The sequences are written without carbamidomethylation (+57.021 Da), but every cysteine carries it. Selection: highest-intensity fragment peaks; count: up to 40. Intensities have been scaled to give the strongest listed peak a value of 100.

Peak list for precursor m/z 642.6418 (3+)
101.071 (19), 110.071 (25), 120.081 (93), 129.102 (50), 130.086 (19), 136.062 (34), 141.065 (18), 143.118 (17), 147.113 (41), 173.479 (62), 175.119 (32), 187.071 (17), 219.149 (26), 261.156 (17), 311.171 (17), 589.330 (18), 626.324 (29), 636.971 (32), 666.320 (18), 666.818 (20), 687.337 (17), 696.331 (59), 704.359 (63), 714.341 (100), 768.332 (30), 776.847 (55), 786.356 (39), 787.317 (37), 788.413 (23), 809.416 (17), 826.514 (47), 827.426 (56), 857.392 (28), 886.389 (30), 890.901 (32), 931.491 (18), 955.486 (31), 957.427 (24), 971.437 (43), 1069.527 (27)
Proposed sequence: EELRADIQNACHDLNK, probability 0.99
Mods: only the fixed ones
Calculated mass: 1924.9061 Da
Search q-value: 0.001
Protein: DUF262 domain-containing protein (K1I37_01985, T0BUJ6)
Taxon: Alicyclobacillus acidoterrestris
Measured neutral mass: 1924.904 Da
Assigned peaks:
101.071 19 Q immonium
110.071 25 H immonium
120.081 93 unknown
129.102 50 y1-H2O
130.086 19 y1-NH3
136.062 34 unknown
141.065 18 unknown
143.118 17 unknown
147.113 41 y1
173.479 62 unknown
175.119 32 unknown
187.071 17 int. AD
219.149 26 unknown
261.156 17 y2
311.171 17 unknown
589.330 18 unknown
626.324 29 y5
636.971 32 prec-NH3³⁺
666.320 18 unknown
666.818 20 unknown
687.337 17 unknown
696.331 59 b6-H2O
704.359 63 unknown
714.341 100 b6
768.332 30 unknown
776.847 55 b13²⁺
786.356 39 y6
787.317 37 unknown
788.413 23 unknown
809.416 17 b7-H2O
826.514 47 unknown
827.426 56 b7
857.392 28 y7
886.389 30 unknown
890.901 32 unknown
931.491 18 unknown
955.486 31 b8
957.427 24 unknown
971.437 43 y8
1069.527 27 b9

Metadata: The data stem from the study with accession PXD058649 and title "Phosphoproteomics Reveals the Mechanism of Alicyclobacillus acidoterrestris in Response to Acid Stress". This one is from Alicyclobacillus acidoterrestris. Enzymatic digestion was performed using trypsin. Instrument = Q Exactive HF; fragmentation = HCD.